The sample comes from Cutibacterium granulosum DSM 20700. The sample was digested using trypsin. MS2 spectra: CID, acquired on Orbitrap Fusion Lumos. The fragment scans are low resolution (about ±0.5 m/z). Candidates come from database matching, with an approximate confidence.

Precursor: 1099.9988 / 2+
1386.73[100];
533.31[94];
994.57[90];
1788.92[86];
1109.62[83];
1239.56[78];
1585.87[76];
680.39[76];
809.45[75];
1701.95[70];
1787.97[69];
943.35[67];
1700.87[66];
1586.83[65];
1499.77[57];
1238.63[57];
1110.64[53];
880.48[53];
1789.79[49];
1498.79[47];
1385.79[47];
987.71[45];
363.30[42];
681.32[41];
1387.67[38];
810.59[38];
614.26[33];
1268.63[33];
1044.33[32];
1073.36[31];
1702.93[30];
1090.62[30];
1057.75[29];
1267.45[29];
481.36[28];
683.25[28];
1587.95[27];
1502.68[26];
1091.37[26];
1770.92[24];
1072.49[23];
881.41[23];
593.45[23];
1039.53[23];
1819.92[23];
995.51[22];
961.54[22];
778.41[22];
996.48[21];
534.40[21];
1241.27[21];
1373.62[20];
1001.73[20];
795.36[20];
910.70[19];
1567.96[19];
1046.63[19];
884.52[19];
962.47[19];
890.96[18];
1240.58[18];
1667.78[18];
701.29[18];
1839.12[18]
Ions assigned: 363.30 y3, 481.36 b5-H2O, 533.31 y5, 534.40 y5 isotope, 614.26 b6, 680.39 y6, 681.32 y6 isotope, 683.25 b7-H2O, 701.29 b7, 809.45 y7, 810.59 y7 isotope, 880.48 y8, 881.41 y8 isotope, 961.54 b9, 987.71 y17++, 994.57 y9, 995.51 y9 isotope, 1072.49 b10-H2O, 1090.62 b10, 1109.62 y10, 1110.64 y10 isotope, 1238.63 y11, 1373.62 b13-NH3, 1385.79 y12, 1498.79 y13, 1502.68 b14-NH3, 1585.87 y14, 1586.83 y14 isotope, 1700.87 y15, 1701.95 y15 isotope, 1770.92 y16-NH3, 1787.97 y16, 1788.92 y16 isotope, 1819.92 b17-NH3
Hits:
* GPAWSN(deam)SLFEDNAEFGLGMR: 0.95